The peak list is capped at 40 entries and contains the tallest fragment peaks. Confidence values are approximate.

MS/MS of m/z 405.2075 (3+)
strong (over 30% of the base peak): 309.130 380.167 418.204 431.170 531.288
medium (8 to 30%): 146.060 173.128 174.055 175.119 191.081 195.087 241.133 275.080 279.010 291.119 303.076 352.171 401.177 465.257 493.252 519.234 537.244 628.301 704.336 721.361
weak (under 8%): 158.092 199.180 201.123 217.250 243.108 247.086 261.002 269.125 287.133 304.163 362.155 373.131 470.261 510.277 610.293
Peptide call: HGNALW(+3.99)LNER, probability 0.90
Modifications: oxidation to kynurenine on W6; Molecular formula: C52H80N18O16; Calculated mass: 1212.6000 Da; Explained intensity: 61%; Bond coverage: 8 of 9; Protein's organism: Homo sapiens; Observed mass: 1212.601 Da
Annotation:
158.092 y(1)-NH3
175.119 y(1)
195.087 b(2)
243.108 int. GNA
287.133 y(2)-NH3
291.119 b(3)-H2O
304.163 y(2)
309.130 b(3)
352.171 a(4)
362.155 b(4)-H2O
380.167 b(4)
401.177 y(3)-NH3
418.204 y(3)
465.257 a(5)
493.252 b(5)
531.288 y(4)
704.336 y(5)-NH3
721.361 y(5)

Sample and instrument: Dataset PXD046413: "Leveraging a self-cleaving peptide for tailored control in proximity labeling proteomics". Sample source (organism): Homo sapiens. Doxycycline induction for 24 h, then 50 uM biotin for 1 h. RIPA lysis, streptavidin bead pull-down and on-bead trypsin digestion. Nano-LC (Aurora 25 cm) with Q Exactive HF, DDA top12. Sample details: material: cells; extract: streptavidin pull-down of biotinylated proteins. The digestion used trypsin. Tandem mass spectra were obtained on Q Exactive HF. The peak lists were processed by MaxQuant, which moves fragments of known charge to their 1+ m/z.